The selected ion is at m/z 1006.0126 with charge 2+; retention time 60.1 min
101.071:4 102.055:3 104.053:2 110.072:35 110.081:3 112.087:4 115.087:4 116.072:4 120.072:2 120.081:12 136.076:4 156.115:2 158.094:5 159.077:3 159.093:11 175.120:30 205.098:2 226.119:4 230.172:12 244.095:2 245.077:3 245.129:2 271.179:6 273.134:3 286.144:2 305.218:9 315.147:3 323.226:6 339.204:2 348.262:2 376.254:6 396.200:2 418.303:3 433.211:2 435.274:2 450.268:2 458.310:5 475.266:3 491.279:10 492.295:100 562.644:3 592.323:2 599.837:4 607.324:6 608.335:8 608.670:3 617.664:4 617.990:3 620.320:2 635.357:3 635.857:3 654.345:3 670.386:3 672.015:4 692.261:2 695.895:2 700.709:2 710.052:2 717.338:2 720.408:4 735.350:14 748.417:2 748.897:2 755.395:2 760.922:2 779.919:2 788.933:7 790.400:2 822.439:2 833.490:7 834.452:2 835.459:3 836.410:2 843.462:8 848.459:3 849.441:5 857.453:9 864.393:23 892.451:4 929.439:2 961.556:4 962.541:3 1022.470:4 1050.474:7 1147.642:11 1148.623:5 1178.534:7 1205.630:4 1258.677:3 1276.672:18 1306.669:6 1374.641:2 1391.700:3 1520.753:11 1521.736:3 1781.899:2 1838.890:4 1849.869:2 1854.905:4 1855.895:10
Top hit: (+304.21)-ADEDEWQLLDGFIR
Est. probability: 99%
Alternatives: none found
Modifications: a TMTpro tag on the N-terminus | Formula: C84[13C]7H136N20[15N]2O29 | Precursor error: +4.3 ppm | Matched intensity: 56% | Cleavages seen: 12 of 13 | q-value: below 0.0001 | Protein: GATOR1 complex protein DEPDC5 (Depdc5, P61460) | Organism: Mus musculus | Neutral mass: 2010.011 Da | Order not shown by the fragments: F12-I13
Explained peaks: 101.071 [imm(Q)], 102.055 [imm(E)], 112.087 [imm(R-NH3)], 120.081 [imm(F)], 158.094 [y(1)-NH3], 159.093 [imm(W)], 175.120 [y(1)], 205.098 [internal GF], 245.077 [internal DE], 271.179 [y(2)-NH3], 305.218 [tag ion], 315.147 [internal WQ], 348.262 [a(1)], 376.254 [b(1)], 433.211 [internal LDGF], 435.274 [y(3)], 475.266 [y(4)-NH3], 491.279 [b(2)], 492.295 [y(4)], 592.323 [a(3)], 607.324 [y(5)], 620.320 [b(3)], 717.338 [b(4)-H2O], 720.408 [y(6)], 735.350 [b(4)], 833.490 [y(7)], 864.393 [b(5)], 961.556 [y(8)], 1050.474 [b(6)], 1147.642 [y(9)], 1178.534 [b(7)], 1276.672 [y(10)], 1391.700 [y(11)], 1520.753 [y(12)]

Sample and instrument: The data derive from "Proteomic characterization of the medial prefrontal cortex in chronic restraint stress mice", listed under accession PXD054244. The sample comes from Mus musculus. Experimental condition: material: medial prefrontal cortex. The proteins were cleaved with trypsin. The data come from Orbitrap Fusion Lumos.